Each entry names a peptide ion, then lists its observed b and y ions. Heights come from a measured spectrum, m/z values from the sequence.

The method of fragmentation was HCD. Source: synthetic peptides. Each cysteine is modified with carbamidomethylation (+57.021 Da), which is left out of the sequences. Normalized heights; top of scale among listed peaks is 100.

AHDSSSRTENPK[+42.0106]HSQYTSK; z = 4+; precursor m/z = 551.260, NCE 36
BEGIN PEAKS
147.11[22] <y1>
209.10[100] <b2>
234.14[27] <y2>
324.13[18] <b3>
335.19[17] <y3>
425.71[15] <y7^2>
486.21[7] <b9^2>
487.90[7] <y12^3>
497.23[7] <b13^3>
498.26[13] <y4>
526.24[9] <b14^3>
543.23[26] <b10^2>
559.29[18] <y9^2>
568.93[9] <b15^3>
591.76[8] <b11^2>
616.31[6] <y10^2>
623.28[2] <b16^3>
626.31[8] <y5>
626.97[10] <y16^3>
665.31[28] <y17^3>
676.81[10] <b12^2>
713.35[54] <y6>
731.35[4] <y12^2>
745.34[6] <b13^2>
788.86[4] <b14^2>
850.41[51] <y7>
852.89[2] <b15^2>
896.43[2] <y15^2>
971.42[2] <b9>
1020.51[4] <y8>
1085.46[10] <b10>
1117.56[5] <y9>
1352.62[2] <b12>
END PEAKS

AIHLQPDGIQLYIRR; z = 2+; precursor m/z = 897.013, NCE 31
BEGIN PEAKS
175.12[40] <y1>
322.19[80] <b3>
435.27[40] <b4>
509.81[10] <y8^2>
563.33[65] <b5>
615.85[4] <y10^2>
660.38[3] <b6>
679.88[4] <y11^2>
736.42[9] <y12^2>
775.41[61] <b7>
804.95[38] <y13^2>
832.43[3] <b8>
861.49[4] <y14^2>
1018.62[100] <y8>
1073.57[2] <b10>
1133.64[3] <y9>
1186.66[3] <b11>
1230.70[32] <y10>
1349.72[3] <b12>
1358.75[5] <y11>
1471.84[5] <y12>
1618.91[14] <b14>
END PEAKS

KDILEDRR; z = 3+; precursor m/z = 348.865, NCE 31
BEGIN PEAKS
166.11[40] <y2^2>
175.12[25] <y1>
223.63[27] <y3^2>
244.13[1] <b2>
288.15[4] <y4^2>
331.22[15] <y2>
344.69[20] <y5^2>
357.21[2] <b3>
401.23[60] <y6^2>
446.25[2] <y3>
458.75[100] <y7^2>
575.29[3] <y4>
688.37[3] <y5>
END PEAKS

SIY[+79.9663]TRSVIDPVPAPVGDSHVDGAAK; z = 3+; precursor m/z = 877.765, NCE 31
BEGIN PEAKS
147.11[5] <y1>
201.12[7] <b2>
218.15[4] <y2>
346.21[7] <y4>
394.67[1] <b6^2>
444.15[3] <b3>
444.20[3] <b7^2>
461.24[5] <y5>
478.73[6] <y10^2>
528.26[5] <y11^2>
558.26[22] <b9^2>
560.30[3] <y6>
576.79[100] <y12^2>
606.79[14] <b10^2>
612.30[9] <y13^2>
656.32[7] <b11^2>
660.83[43] <y14^2>
697.36[5] <y7>
701.30[2] <b5>
704.85[2] <b12^2>
784.39[16] <y8>
887.40[7] <b7>
899.42[4] <y9>
956.44[26] <y10>
1000.49[15] <b8>
1055.51[9] <y11>
1115.51[83] <b9>
1152.56[45] <y12>
1212.57[4] <b10>
1223.60[8] <y13>
1311.63[44] <b11>
1320.65[46] <y14>
1479.72[3] <b13>
END PEAKS

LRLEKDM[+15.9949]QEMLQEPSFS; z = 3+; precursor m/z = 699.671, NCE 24
BEGIN PEAKS
106.05[3] <y1>
253.12[20] <y2>
270.19[1] <b2>
340.15[1] <y3>
437.20[39] <y4>
566.25[3] <y5>
645.81[4] <b10^2>
702.35[12] <b11^2>
766.38[29] <b12^2>
830.91[100] <b13^2>
879.43[3] <b14^2>
922.95[45] <b15^2>
996.48[6] <b16^2>
END PEAKS